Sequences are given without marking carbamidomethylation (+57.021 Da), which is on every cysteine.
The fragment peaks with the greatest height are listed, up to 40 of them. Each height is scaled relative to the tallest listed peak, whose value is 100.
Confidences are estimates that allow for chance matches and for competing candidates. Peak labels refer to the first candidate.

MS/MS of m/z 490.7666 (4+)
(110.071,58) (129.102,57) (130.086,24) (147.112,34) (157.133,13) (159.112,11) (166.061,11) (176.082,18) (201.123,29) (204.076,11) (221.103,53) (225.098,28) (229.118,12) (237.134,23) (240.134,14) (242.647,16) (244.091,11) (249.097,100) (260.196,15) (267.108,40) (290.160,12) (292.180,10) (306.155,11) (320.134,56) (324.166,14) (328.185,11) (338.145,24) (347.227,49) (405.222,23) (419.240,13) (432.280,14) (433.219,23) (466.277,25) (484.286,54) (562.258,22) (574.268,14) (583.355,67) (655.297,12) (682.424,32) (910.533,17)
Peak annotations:
  249.097 b2-H2O+
  583.355 y5+
  110.071 imm H
  129.102 y1-H2O+
  320.134 b3-H2O+
  484.286 y4+
  347.227 y3+
  267.108 b2+
  147.112 y1+
  682.424 y6+
  201.123 int(SL)
  225.098 int(HS)
  466.277 y4-H2O+
  130.086 y1-NH3+
  338.145 b3+
  237.134 int(VH)
  433.219 b4-H2O+
  562.258 b5-H2O+
  910.533 y8+
  242.647 y4++
  260.196 y2+
  324.166 int(VHS)
  574.268 b10-H2O++
  229.118 int(EV)
  244.091 int(NE)
  328.185 int(VDL)
  306.155 int(VHS-H2O)
  292.180 y5++
Best candidate: EHALEKNEVDLVVHSLK (very high)
Calculated mass: 1959.0425 Da
Precursor error: -2.7 ppm
Share of listed intensity explained: 81%
Protein match: Porphobilinogen deaminase (HMBS, P08397)
Species: Homo sapiens
Observed mass: 1959.037 Da
Order not shown by the fragments: E1-H2, L4-V9, D10-L11

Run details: organism=Homo sapiens. Acquired with HCD fragmentation.